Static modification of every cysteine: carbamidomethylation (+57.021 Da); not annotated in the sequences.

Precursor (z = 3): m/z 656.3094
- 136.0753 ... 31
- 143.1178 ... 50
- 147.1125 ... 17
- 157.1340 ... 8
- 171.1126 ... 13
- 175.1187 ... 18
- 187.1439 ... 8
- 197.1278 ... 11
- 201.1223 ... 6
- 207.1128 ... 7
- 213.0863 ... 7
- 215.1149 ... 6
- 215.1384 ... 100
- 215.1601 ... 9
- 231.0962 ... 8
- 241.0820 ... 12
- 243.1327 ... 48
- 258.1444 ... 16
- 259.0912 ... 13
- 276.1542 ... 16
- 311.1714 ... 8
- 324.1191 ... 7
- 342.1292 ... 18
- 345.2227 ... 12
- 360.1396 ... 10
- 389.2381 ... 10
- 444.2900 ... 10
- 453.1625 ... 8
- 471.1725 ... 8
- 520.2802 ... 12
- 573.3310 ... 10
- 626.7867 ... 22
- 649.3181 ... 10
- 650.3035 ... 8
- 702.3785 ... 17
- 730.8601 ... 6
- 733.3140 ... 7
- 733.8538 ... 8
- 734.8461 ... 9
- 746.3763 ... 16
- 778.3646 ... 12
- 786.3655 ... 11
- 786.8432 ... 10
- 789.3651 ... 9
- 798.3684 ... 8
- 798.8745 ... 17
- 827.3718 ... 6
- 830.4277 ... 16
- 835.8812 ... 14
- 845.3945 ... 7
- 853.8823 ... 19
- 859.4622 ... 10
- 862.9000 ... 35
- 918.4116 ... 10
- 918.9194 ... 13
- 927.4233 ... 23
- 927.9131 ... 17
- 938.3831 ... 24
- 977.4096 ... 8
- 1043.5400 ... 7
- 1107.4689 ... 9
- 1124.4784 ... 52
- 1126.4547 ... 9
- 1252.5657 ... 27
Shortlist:
#1 LEEETIKWCEEMLEK, 99%
PTMs: only the fixed ones
Chemical formula: C85H135N19O30S2
Theoretical neutral mass: 1965.9064 Da
Precursor mass error: +0.0 ppm
Intensity explained: 57%
Bonds covered: 13 of 14
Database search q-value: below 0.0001
Observed mass: 1965.906 Da
Peaks accounted for:
  147.1125 y1
  213.0863 int. ET-18
  215.1384 a2
  231.0962 int. ET
  241.0820 int. EE-18
  243.1327 b2
  258.1444 y2-18
  259.0912 int. EE
  276.1542 y2
  342.1292 int. EET-18
  360.1396 int. EET
  389.2381 y3
  520.2802 y4
  626.7867 y9^2+
  649.3181 y5
  650.3035 precursor-18^3+
  733.8538 y11^2+
  778.3646 y6
  789.3651 y12-18^2+
  798.3684 y12^2+
  853.8823 y13-18^2+
  862.9000 y13^2+
  918.4116 y14-18^2+
  918.9194 y14-18^2+ M+1
  927.4233 y14^2+
  938.3831 y7
  1124.4784 y8
  1252.5657 y9

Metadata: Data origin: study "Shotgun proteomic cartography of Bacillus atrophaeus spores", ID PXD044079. Taxonomy: Bacillus atrophaeus ATCC 9372. Experimental condition: strain: ATCC 9372; material: spores; extract: SDS-PAGE single band, trypsin digest. The proteins were cleaved with trypsin. What were the spectra measured on? Q Exactive HF.